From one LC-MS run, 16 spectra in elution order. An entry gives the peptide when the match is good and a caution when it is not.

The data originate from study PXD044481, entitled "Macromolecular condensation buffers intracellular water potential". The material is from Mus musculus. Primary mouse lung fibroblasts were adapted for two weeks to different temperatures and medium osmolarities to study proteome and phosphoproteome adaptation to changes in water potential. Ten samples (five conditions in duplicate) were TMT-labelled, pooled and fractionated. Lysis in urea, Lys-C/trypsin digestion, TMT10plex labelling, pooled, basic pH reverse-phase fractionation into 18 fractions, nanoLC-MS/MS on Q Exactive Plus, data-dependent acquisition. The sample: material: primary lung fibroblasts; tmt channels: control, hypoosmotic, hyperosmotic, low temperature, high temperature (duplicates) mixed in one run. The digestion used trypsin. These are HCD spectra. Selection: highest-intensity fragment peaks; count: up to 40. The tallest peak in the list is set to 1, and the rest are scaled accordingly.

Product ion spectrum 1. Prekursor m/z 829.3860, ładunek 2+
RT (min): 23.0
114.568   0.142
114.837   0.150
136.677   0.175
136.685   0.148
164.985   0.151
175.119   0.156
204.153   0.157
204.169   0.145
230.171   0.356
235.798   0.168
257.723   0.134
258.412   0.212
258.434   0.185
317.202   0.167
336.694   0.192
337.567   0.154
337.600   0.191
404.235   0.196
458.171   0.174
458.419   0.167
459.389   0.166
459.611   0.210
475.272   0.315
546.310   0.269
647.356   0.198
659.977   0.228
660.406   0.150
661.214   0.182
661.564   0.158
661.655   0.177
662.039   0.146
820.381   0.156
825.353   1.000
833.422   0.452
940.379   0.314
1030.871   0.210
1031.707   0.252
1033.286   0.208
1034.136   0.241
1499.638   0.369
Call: (tmt)-SSAATAN(deam)ASSASC(cam)SR, very strong
Chemical formula: C60[13C]4H109N20[15N]O28S
Cleavages seen: 8 of 14
Protein match: Cytoskeleton-associated protein 4 (Ckap4, Q8BMK4)
Position in protein: 67-81
Labelled peaks: y1 (175.119) | y8 (825.353) | y9 (940.379) | b1 (317.202) | b2 (404.235) | b3 (475.272) | b4 (546.310) | b5 (647.356) | b7 (833.422) | prec-18(2+) (820.381) | cleaved tag (230.171)

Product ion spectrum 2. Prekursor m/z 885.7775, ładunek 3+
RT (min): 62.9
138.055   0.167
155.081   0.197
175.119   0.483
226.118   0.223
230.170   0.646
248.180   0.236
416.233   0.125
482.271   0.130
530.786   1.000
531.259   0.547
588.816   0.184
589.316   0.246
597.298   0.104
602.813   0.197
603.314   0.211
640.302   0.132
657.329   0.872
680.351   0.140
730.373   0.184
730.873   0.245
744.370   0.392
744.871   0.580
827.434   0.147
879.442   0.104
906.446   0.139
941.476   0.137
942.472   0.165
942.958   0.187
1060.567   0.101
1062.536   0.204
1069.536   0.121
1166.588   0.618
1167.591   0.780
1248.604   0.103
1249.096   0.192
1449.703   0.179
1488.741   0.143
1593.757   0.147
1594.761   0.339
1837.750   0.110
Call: (tmt)-GEDGK(tmt)DGSPGEPGANGLPGAAGER picked at isotope +2, strong
Chemical formula: C104[13C]8H179N31[15N]2O41
Cleavages seen: 10 of 23
Protein match: Collagen alpha-1(III) chain (Col3a1, P08121)
Position in protein: 461-484
Labelled peaks: y1 (175.119) | y7 (657.329) | y9 (827.434) | y10 (941.476) | y12 (1069.536) | y13 (1166.588) | y16 (1449.703) | y18 (1593.757) | b2 (416.233) | b3 (531.259) | b6 (1060.567) | b6(2+) (530.786) | b8(2+) (602.813) | b11(2+) (744.370) | y7-17 (640.302) | prec-17(3+) (879.442) | int. PG (155.081) | int. PGA (226.118) | cleaved tag (230.170) | b8(2+) iso1 (603.314) | b11(2+) iso1 (744.871) | y10 iso1 (942.472) | y13 iso1 (1167.591) | y18 iso1 (1594.761)

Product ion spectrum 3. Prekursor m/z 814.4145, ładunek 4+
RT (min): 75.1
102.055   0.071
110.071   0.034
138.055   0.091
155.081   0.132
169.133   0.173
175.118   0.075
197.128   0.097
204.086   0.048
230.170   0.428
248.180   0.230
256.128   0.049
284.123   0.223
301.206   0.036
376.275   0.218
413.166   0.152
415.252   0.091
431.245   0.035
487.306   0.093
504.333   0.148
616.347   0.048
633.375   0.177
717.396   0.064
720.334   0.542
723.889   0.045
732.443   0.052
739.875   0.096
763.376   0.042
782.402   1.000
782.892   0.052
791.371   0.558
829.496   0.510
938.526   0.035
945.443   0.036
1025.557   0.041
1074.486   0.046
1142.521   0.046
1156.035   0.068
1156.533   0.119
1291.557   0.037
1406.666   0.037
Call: (tmt)-SNSSDAPGEESSSETEK(tmt)EIPVEQK(tmt) picked at isotope +3, strong
Chemical formula: C127[13C]12H226N31[15N]3O54
Cleavages seen: 10 of 23
Protein match: Nucleolar RNA helicase 2 (Ddx21, Q9JIK5)
Position in protein: 233-256
Labelled peaks: y1 (376.275) | y2 (504.333) | y3 (633.375) | y4 (732.443) | y5 (829.496) | y5(2+) (415.252) | b2 (431.245) | b5 (720.334) | b6 (791.371) | b8 (945.443) | b9 (1074.486) | y2-17 (487.306) | y3-17 (616.347) | a6 (763.376) | int. PG (155.081) | int. PV-28 (169.133) | int. PV (197.128) | int. DAP (284.123) | int. PGEE (413.166) | int. ETEK(tmt) (717.396) | immonium E (102.055) | cleaved tag (230.170)

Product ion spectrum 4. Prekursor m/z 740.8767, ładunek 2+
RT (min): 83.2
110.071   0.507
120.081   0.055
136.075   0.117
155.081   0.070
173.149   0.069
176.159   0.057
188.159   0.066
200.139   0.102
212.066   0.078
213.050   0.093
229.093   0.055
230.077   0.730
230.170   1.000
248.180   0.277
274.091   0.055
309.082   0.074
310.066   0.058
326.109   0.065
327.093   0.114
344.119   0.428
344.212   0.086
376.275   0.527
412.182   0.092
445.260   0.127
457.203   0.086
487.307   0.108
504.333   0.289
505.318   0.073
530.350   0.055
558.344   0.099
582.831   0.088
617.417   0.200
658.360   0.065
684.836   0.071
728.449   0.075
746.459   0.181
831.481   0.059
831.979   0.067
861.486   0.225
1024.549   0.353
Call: NDNIYDELQK(tmt), very strong
Chemical formula: C61[13C]4H102N15[15N]O23
Cleavages seen: 8 of 9
Protein match: Bis(5'-adenosyl)-triphosphatase (Fhit, O89106)
Position in protein: 110-119
Labelled peaks: y1 (376.275) | y2 (504.333) | y3 (617.417) | y4 (746.459) | y5 (861.486) | y6 (1024.549) | b2 (230.077) | b3 (344.119) | b4 (457.203) | y2-17 (487.307) | y4-18 (728.449) | b2-18 (212.066) | b2-17 (213.050) | b3-18 (326.109) | b3-17 (327.093) | immonium Y (136.075) | cleaved tag (230.170)

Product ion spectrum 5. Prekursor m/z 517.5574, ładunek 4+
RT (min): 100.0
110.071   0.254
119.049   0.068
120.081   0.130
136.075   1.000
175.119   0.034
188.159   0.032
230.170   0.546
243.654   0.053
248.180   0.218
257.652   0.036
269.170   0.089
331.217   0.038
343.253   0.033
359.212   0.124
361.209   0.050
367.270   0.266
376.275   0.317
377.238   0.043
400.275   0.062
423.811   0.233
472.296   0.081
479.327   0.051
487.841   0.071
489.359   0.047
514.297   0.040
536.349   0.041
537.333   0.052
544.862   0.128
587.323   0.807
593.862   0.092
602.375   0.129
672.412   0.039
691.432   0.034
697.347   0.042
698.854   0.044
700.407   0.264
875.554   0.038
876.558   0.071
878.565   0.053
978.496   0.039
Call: (tmt)-ELDLYDNQIK(tmt)K(tmt) picked at isotope +1, very strong
Chemical formula: C85[13C]12H159N18[15N]3O27
Cleavages seen: 10 of 10
Protein match: Protein phosphatase 1 regulatory subunit 7 (Ppp1r7, Q3UM45)
Position in protein: 125-135
Labelled peaks: y1 (376.275) | y2(2+) (367.270) | y3(2+) (423.811) | y4(2+) (487.841) | y5(2+) (544.862) | y6(2+) (602.375) | b1 (359.212) | b2 (472.296) | b3 (587.323) | b4 (700.407) | b6 (978.496) | y4-17(2+) (479.327) | y5-17(2+) (536.349) | y6-17(2+) (593.862) | a1 (331.217) | a4 (672.412) | immonium Y (136.075) | cleaved tag (230.170)

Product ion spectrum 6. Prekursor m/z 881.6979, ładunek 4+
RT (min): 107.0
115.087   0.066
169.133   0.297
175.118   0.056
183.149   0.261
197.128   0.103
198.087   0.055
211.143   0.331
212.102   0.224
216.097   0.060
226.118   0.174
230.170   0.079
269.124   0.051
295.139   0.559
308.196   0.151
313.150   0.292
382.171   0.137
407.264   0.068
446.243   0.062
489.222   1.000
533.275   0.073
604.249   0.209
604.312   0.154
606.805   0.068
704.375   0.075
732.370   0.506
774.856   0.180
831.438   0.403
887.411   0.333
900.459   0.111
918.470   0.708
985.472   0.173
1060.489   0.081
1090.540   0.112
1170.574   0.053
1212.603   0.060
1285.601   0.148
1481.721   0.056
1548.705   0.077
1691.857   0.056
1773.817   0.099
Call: (tmt)-SESAQVSPNTIPLPVPQPNTC(cam)K(tmt)DN(deam)GPC(cam)R picked at isotope +1, strong
Chemical formula: C143[13C]8H246N40[15N]2O50S2
Cleavages seen: 13 of 27
Protein match: Fibulin-2 (Fbln2, P37889)
Position in protein: 653-680
Labelled peaks: y1 (175.118) | y4 (489.222) | y5 (604.249) | y11 (1548.705) | y11(2+) (774.856) | y13 (1773.817) | y13(2+) (887.411) | y15(2+) (985.472) | y17(2+) (1090.540) | b2 (446.243) | b3 (533.275) | b4 (604.312) | b5 (732.370) | b6 (831.438) | b7 (918.470) | b7-18 (900.459) | b10-18 (1212.603) | a5 (704.375) | int. PV-28 (169.133) | int. IP-28 (183.149) | int. PV (197.128) | int. NT-18 (198.087) | int. IP (211.143) | int. PN (212.102) | int. NT (216.097) | int. PQ (226.118) | int. PNT-18 (295.139) | int. PLP (308.196) | int. PNT (313.150) | int. PLPV (407.264) | cleaved tag (230.170)

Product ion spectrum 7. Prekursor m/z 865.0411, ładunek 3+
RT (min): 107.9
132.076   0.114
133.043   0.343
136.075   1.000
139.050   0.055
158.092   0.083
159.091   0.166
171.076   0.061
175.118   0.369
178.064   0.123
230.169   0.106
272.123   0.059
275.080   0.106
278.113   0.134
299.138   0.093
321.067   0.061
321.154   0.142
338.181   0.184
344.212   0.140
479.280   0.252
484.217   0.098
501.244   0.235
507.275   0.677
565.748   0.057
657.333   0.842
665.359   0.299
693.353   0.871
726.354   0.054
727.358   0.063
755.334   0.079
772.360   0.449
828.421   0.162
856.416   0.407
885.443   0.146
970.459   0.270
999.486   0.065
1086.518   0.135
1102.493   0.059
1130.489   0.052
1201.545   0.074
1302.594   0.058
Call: (tmt)-GGYWYNC(cam)C(cam)TDSNLN(deam)GVYYR picked at isotope +1, strong
Chemical formula: C111[13C]4H159N28[15N]O36S2
Cleavages seen: 16 of 18
Protein match: Angiopoietin-related protein 7 (Angptl7, Q8R1Q3)
Position in protein: 282-300
Labelled peaks: y1 (175.118) | y2 (338.181) | y3 (501.244) | y5 (657.333) | y6 (772.360) | y7 (885.443) | y8 (999.486) | y9 (1086.518) | y10 (1201.545) | y11 (1302.594) | b2 (344.212) | b3 (507.275) | b4 (693.353) | b5 (856.416) | b6 (970.459) | b7 (1130.489) | y1-17 (158.092) | y2-17 (321.154) | y3-17 (484.217) | y6-17 (755.334) | a3 (479.280) | a4 (665.359) | a5 (828.421) | a7 (1102.493) | int. N(deam)GV (272.123) | int. NC(cam) (275.080) | int. YN (278.113) | int. C(cam)C(cam) (321.067) | immonium C(cam) (133.043) | immonium Y (136.075) | immonium W (159.091) | cleaved tag (230.169)

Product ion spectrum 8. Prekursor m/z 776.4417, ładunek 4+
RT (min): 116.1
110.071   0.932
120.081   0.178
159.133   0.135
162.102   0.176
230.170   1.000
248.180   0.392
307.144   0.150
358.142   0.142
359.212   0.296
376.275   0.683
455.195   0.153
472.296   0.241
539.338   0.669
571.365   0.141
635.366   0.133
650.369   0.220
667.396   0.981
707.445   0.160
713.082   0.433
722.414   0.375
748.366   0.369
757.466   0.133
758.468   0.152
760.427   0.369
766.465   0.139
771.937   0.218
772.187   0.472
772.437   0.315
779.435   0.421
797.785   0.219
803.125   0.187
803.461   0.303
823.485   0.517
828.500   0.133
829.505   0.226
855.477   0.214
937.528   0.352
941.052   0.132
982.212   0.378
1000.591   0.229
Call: (tmt)-ELVSELK(tmt)RPPLC(cam)FHNGVQYK(tmt) picked at isotope +1, very strong
Chemical formula: C133[13C]12H232N33[15N]3O36S
Cleavages seen: 12 of 19
Protein match: Thrombospondin-1 (Thbs1, P35441)
Position in protein: 307-326
Labelled peaks: y1 (376.275) | y2 (539.338) | y3 (667.396) | y4 (766.465) | y5 (823.485) | y6 (937.528) | y15(3+) (772.437) | b1 (359.212) | b2 (472.296) | b3 (571.365) | b8(2+) (707.445) | b12(2+) (941.052) | b14(3+) (722.414) | b15(3+) (760.427) | b16(3+) (779.435) | y3-17 (650.369) | prec-17(4+) (771.937) | immonium H (110.071) | immonium F (120.081) | cleaved tag (230.170) | prec-17(4+) iso1 (772.187)

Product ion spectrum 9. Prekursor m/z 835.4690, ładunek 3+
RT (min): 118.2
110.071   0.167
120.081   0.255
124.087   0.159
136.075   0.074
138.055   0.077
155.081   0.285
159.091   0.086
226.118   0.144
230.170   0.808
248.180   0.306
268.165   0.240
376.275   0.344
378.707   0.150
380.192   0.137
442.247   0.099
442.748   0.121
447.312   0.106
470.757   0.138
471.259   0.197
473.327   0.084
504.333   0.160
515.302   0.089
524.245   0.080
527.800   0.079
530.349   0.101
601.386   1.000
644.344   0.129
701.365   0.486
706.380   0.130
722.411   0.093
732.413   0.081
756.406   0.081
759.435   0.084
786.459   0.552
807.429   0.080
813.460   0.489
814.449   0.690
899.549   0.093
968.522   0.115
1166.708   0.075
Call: (tmt)-DGLEGLPGPQGSPGLIGQPGAK(tmt) picked at isotope +1, very strong
Chemical formula: C105[13C]8H185N27[15N]2O34
Cleavages seen: 12 of 21
Protein match: Collagen alpha-1(IV) chain (Col4a1, P02463)
Position in protein: 506-527
Labelled peaks: y1 (376.275) | y2 (447.312) | y3 (504.333) | y4 (601.386) | y6 (786.459) | y7 (899.549) | y10 (1166.708) | b3 (515.302) | b4 (644.344) | b5 (701.365) | b6 (814.449) | b8 (968.522) | y14-18(2+) (759.435) | int. PG (155.081) | int. PQ (226.118) | int. GLP (268.165) | int. PGPQ (380.192) | int. PGPQGS (524.245) | cleaved tag (230.170)

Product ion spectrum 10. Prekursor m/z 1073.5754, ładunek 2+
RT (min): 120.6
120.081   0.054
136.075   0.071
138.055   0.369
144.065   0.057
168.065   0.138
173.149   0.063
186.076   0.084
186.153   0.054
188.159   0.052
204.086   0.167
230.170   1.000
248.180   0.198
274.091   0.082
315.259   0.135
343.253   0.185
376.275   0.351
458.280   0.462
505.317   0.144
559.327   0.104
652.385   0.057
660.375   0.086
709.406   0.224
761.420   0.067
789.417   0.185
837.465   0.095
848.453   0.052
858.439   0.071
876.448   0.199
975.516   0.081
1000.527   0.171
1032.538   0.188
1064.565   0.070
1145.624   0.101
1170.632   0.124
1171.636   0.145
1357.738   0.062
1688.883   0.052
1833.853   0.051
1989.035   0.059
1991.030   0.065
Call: (tmt)-LDTTESVGIYQGFEK(tmt) picked at isotope +1, very strong
Chemical formula: C91[13C]8H155N19[15N]2O31
Cleavages seen: 14 of 14
Protein match: Protein kinase C delta type (Prkcd, P28867)
Position in protein: 302-316
Labelled peaks: y1 (376.275) | y2 (505.317) | y3 (652.385) | y4 (709.406) | y5 (837.465) | y6 (1000.527) | y8 (1170.632) | b1 (343.253) | b2 (458.280) | b3 (559.327) | b4 (660.375) | b5 (789.417) | b6 (876.448) | b7 (975.516) | b8 (1032.538) | b9 (1145.624) | b6-18 (858.439) | a1 (315.259) | a5 (761.420) | a6 (848.453) | prec-17(2+) (1064.565) | immonium F (120.081) | immonium Y (136.075) | cleaved tag (230.170) | y8 iso1 (1171.636)

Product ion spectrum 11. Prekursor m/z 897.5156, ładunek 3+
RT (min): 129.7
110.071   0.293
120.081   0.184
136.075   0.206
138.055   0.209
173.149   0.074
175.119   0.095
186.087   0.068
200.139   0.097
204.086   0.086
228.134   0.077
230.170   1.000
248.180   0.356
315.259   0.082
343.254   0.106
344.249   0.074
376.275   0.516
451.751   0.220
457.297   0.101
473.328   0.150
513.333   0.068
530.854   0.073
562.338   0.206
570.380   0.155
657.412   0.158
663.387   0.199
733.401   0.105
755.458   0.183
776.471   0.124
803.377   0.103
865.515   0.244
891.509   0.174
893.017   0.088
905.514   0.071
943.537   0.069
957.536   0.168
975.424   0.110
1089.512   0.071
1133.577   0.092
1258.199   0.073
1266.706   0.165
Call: (tmt)-RFGLK(tmt)PYTSFQELTGEK(tmt) picked at isotope +2, moderate or (tmt)-RFGLK(tmt)PYTSFQ(deam)ELTGEK(tmt) picked at isotope +1, very weak
Protein match: Prostaglandin G/H synthase 1 (Ptgs1, P22437)
Position in protein: 471-487
Labelled peaks (first sequence): y1 (376.275) | y3 (562.338) | y4 (663.387) | y5 (776.471) | y6 (905.514) | b5(2+) (530.854) | b6-18(2+) (570.380) | immonium F (120.081) | immonium Y (136.075) | cleaved tag (230.170)

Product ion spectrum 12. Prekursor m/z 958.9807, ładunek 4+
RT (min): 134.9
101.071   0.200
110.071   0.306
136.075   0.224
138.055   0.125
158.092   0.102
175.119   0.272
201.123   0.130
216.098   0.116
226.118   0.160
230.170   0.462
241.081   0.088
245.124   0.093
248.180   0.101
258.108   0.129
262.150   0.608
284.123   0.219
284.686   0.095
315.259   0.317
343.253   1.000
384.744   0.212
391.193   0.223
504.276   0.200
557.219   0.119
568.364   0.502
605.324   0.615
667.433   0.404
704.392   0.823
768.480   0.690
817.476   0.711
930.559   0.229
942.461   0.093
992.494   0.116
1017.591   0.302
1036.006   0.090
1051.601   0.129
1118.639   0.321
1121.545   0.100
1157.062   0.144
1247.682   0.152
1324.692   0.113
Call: (tmt)-IPQVTPADSGEYVC(cam)HVSN(deam)GAGSQETSLIVTIESR picked at isotope +1, weak or (tmt)-IPQVTPADSGEYVC(cam)HVSNGAGSQETSLIVTIESR picked at isotope +2, weak
Protein match: Basement membrane-specific heparan sulfate proteoglycan core protein (Hspg2, E9PZ16)
Position in protein: 2585-2618
Labelled peaks (first sequence): y1 (175.119) | y2 (262.150) | y3 (391.193) | y4 (504.276) | y5 (605.324) | y6 (704.392) | y7 (817.476) | y8 (930.559) | y9 (1017.591) | y10 (1118.639) | y11 (1247.682) | b1 (343.253) | b3 (568.364) | b4 (667.433) | b5 (768.480) | b8 (1051.601) | b11 (1324.692) | b15(2+) (942.461) | b20(2+) (1157.062) | y1-17 (158.092) | y2-17 (245.124) | a1 (315.259) | int. VT (201.123) | int. SQ (216.098) | int. PQ (226.118) | int. QE (258.108) | int. PAD (284.123) | int. PADSGE (557.219) | immonium Q (101.071) | immonium H (110.071) | immonium Y (136.075) | cleaved tag (230.170)

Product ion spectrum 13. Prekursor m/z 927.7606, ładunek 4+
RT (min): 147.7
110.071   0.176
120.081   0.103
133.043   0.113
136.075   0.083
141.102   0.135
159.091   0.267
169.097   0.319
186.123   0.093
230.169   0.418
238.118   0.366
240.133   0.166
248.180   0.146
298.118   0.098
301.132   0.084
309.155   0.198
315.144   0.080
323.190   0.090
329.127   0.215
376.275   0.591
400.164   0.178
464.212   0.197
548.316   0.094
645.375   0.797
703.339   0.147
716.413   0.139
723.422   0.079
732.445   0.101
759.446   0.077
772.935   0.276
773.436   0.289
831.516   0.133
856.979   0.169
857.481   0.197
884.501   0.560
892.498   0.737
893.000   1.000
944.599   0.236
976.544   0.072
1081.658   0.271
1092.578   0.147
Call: (tmt)-LELFVLHPPPGDPAAPAC(cam)ALLVWQPAAPGDK(tmt) picked at isotope +2, strong
Chemical formula: C168[13C]8H271N39[15N]2O44S
Cleavages seen: 12 of 30
Protein match: Microtubule-associated protein 1S (Map1s, Q8C052)
Position in protein: 386-416
Labelled peaks: y1 (376.275) | y4 (645.375) | y4(2+) (323.190) | y5 (716.413) | y7 (884.501) | b4 (732.445) | b5 (831.516) | b6 (944.599) | b7 (1081.658) | b12(2+) (772.935) | b14(2+) (856.979) | b15(2+) (892.498) | b17(2+) (976.544) | int. PA-28 (141.102) | int. PA (169.097) | int. PAA (240.133) | int. WQ (315.144) | int. PAC(cam) (329.127) | int. APAC(cam) (400.164) | int. PPPGD (464.212) | immonium H (110.071) | immonium F (120.081) | immonium C(cam) (133.043) | immonium W (159.091) | cleaved tag (230.169) | b12(2+) iso1 (773.436) | b14(2+) iso1 (857.481) | b15(2+) iso1 (893.000)

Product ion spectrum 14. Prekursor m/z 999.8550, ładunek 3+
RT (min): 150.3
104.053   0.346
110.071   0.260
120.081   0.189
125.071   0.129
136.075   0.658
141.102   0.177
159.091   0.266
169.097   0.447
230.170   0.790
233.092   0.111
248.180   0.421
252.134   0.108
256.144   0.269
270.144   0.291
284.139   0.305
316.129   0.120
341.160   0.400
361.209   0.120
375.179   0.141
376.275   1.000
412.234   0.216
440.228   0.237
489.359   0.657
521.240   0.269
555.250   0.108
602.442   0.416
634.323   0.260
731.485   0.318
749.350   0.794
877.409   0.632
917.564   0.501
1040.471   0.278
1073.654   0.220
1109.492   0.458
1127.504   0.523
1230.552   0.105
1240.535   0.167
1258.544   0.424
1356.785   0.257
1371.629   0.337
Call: (tmt)-MC(cam)LDQYSMLPATPWGVWEIIK(tmt) picked at isotope +1, very strong
Chemical formula: C133[13C]8H216N28[15N]2O35S3
Cleavages seen: 16 of 20
Protein match: Bifunctional methylenetetrahydrofolate dehydrogenase/cyclohydrolase, mitochondrial (Mthfd2, P18155)
Position in protein: 165-185
Labelled peaks: y1 (376.275) | y2 (489.359) | y3 (602.442) | y4 (731.485) | y5 (917.564) | y7 (1073.654) | y9 (1356.785) | b1 (361.209) | b2 (521.240) | b3 (634.323) | b4 (749.350) | b5 (877.409) | b6 (1040.471) | b7 (1127.504) | b8 (1258.544) | b9 (1371.629) | b7-18 (1109.492) | b8-18 (1240.535) | a8 (1230.552) | int. PA-28 (141.102) | int. PA (169.097) | int. PAT-18 (252.134) | int. PW-28 (256.144) | int. PAT (270.144) | int. PW (284.139) | int. WE (316.129) | int. PWG (341.160) | int. PWGV (440.228) | immonium M (104.053) | immonium Y (136.075) | immonium W (159.091) | cleaved tag (230.170)

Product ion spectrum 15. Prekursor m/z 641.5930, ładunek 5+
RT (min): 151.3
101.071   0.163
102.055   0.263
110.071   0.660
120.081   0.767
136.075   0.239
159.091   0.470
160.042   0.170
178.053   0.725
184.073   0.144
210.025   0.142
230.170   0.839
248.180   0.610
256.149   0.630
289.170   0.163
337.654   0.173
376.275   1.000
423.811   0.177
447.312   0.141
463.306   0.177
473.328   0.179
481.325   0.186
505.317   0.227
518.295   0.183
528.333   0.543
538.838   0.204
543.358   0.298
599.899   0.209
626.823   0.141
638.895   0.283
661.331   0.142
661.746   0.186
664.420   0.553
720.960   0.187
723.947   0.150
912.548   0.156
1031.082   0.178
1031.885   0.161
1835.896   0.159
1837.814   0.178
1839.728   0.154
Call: (tmt)-K(tmt)NGLTLIELWEGLTVDDIK(tmt)K(tmt) picked at isotope +2, very strong
Chemical formula: C136[13C]16H253N29[15N]4O40
Cleavages seen: 10 of 19
Protein match: Succinyl-CoA:3-ketoacid coenzyme A transferase 1, mitochondrial (Oxct1, Q9D0K2)
Position in protein: 481-500
Labelled peaks: y1 (376.275) | y3(2+) (423.811) | y4(2+) (481.325) | y5(2+) (538.838) | y7(2+) (638.895) | y9(2+) (723.947) | b6(2+) (543.358) | b7(2+) (599.899) | b8(2+) (664.420) | b9(2+) (720.960) | immonium E (102.055) | immonium W (159.091) | cleaved tag (230.170)

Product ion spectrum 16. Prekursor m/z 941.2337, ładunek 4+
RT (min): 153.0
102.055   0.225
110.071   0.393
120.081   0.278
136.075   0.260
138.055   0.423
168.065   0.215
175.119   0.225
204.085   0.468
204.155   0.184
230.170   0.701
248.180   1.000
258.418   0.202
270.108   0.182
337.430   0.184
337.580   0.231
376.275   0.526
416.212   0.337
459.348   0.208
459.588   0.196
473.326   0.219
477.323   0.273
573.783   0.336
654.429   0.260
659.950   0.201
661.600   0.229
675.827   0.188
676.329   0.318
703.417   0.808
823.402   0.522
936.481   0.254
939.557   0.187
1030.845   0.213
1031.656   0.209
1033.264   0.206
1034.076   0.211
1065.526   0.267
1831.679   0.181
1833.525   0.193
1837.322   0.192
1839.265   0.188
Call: (tmt)-SLYDDIEAGETTLPGDAIHTMIENLQPETK(tmt) picked at isotope +2, weak
Labelled peaks: y1 (376.275) | y2 (477.323) | y4 (703.417) | b5 (823.402) | b6 (936.481) | b7 (1065.526) | int. PGD (270.108) | immonium E (102.055) | immonium H (110.071) | immonium Y (136.075) | cleaved tag (230.170)